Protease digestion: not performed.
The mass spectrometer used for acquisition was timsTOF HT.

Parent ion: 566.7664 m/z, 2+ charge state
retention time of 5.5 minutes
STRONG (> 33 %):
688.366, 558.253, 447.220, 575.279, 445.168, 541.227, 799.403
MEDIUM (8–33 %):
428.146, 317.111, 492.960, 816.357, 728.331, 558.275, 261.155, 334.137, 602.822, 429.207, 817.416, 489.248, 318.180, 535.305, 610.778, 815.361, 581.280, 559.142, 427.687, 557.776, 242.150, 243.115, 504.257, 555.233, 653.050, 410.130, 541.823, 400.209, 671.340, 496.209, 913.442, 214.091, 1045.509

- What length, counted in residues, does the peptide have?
  10 residues.

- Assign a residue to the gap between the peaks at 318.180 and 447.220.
  For a gap of 129.040, the match is glutamate (E), with residue mass 129.043.

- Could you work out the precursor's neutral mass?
  1131.518 Da, the result of (m/z minus 1.00728) times 2.

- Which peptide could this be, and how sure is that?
  1. SDNQLQEGKN, probability 99%

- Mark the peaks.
  242.15 (int QL); 261.16 (y2); 317.11 (b3); 318.18 (y3); 428.15 (b4-17); 429.21 (y4-18); 445.17 (b4); 447.22 (y4); 541.23 (b5-17); 558.25 (b5); 575.28 (y5); 671.34 (y6-17); 688.37 (y6); 799.40 (y7-17); 815.36 (b7); 913.44 (y8-17); 1045.51 (y9)

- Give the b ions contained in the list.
  b3, b4, b5 and b7.

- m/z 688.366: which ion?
  The peak at m/z 688.366 is assigned to y6, which represents the last 6 residues (LQEGKN), charge 1+.

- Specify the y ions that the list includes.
  y2, y3, y4, y5, y6 and y9.

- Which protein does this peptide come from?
  Transgelin-2 (Tagln2, Q9WVA4), residues 163 to 172.